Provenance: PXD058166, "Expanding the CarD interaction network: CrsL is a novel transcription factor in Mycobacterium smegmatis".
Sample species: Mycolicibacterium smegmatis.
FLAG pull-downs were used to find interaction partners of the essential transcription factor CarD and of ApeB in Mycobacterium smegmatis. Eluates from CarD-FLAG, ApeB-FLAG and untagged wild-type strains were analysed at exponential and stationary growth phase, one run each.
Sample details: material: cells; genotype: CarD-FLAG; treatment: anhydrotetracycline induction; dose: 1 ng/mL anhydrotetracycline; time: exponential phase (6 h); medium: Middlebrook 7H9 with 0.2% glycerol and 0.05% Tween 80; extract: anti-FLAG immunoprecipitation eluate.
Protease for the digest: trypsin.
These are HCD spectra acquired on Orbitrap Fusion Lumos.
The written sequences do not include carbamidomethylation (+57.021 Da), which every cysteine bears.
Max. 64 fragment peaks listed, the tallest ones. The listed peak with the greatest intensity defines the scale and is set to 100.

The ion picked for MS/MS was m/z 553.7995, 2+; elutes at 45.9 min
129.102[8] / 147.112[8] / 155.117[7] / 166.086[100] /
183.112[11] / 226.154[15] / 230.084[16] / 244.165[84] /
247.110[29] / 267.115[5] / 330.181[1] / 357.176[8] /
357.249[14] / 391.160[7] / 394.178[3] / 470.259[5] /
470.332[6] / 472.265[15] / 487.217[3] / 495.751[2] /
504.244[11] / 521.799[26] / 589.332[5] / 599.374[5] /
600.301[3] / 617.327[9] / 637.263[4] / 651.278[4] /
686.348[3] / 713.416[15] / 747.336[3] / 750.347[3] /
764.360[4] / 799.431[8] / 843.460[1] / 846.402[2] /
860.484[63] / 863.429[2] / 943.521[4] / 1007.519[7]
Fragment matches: {"129.102": "y1-H2O", "147.112": "y1", "183.112": "b2-CH4SO", "226.154": "y2-H2O", "244.165": "y2", "247.110": "b2", "330.181": "b3-CH4SO", "357.176": "NEL internal", "357.249": "y3", "391.160": "FNE internal", "394.178": "b3", "470.259": "NELL internal", "470.332": "y4", "495.751": "y8-NH3++", "504.244": "FNEL internal", "521.799": "prec-CH4SO++", "599.374": "y5", "637.263": "b5", "686.348": "b6-CH4SO", "713.416": "y6", "750.347": "b6", "799.431": "b7-CH4SO", "843.460": "y7-NH3", "846.402": "b7-NH3", "860.484": "y7", "863.429": "b7", "943.521": "y8-CH4SO", "1007.519": "y8"}
Best hit: VM[Oxidation]FNELLPK (prob. 0.99)
Molecular formula: C51H83N11O14S; Theoretical neutral mass: 1105.5842 Da; Precursor error: +0.3 ppm; Share of listed intensity explained: 67%; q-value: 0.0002; Taxon: Mycolicibacterium smegmatis; Measured neutral mass: 1105.584 Da